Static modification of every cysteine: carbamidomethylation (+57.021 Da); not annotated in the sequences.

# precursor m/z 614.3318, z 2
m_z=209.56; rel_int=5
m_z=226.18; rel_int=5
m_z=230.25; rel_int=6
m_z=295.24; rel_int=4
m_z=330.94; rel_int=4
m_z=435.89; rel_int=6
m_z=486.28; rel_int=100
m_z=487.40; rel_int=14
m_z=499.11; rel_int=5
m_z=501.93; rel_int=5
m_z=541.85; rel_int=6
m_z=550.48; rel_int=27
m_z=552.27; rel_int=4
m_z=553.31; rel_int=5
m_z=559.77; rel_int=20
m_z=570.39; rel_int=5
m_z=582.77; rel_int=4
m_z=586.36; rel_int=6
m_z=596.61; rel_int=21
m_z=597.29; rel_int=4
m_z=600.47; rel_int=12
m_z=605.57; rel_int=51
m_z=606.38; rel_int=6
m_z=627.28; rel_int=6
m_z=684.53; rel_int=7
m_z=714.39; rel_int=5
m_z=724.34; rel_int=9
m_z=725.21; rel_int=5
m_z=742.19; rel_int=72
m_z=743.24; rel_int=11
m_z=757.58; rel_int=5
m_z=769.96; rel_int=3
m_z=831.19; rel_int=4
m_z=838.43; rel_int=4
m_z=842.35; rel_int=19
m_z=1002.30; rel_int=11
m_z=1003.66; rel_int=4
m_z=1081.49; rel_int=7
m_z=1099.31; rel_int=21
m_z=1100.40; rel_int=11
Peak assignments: 486.28 y4 | 742.19 b6 | 605.57 precursor-H2O++ | 550.48 y9++ | 1099.31 y9 | 842.35 y7 | 487.40 y4 M+1 | 1100.40 y9 M+1 | 1002.30 y8 | 743.24 b6 M+1 | 724.34 b6-H2O | 1081.49 y9-H2O | 627.28 b5 | 226.18 b2 | 714.39 y6 | 501.93 y8++ | 838.43 b7-NH3
Match: KPCQIDLPTR (firm, 99%)
PTMs: only the fixed ones; Elemental formula: C52H90N16O16S; Calculated monoisotopic mass: 1226.6441 Da; Precursor error: +4.0 ppm; Backbone bonds with an ion: 6 of 9; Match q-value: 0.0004; From protein: Alpha-amylase (C8U37_104103, A0A2T5INQ2); Neutral mass: 1226.649 Da

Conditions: Organism(s): Trichococcus patagoniensis. Cells lysed by French press; 40 µg protein run briefly on SDS gel, Coomassie stained, reduced and carbamidomethylated, cut into 4 slices, in-gel trypsin digestion; nanoLC–LTQ-Orbitrap XL MS/MS. The sample: strain: DSM 18806T; material: cells; treatment: growth at 0 °C; extract: French press lysate, in-gel tryptic digest; fraction: gel slice b. Protease: trypsin. Dissociation method: CID. Fragment m/z values are accurate only to about 0.5.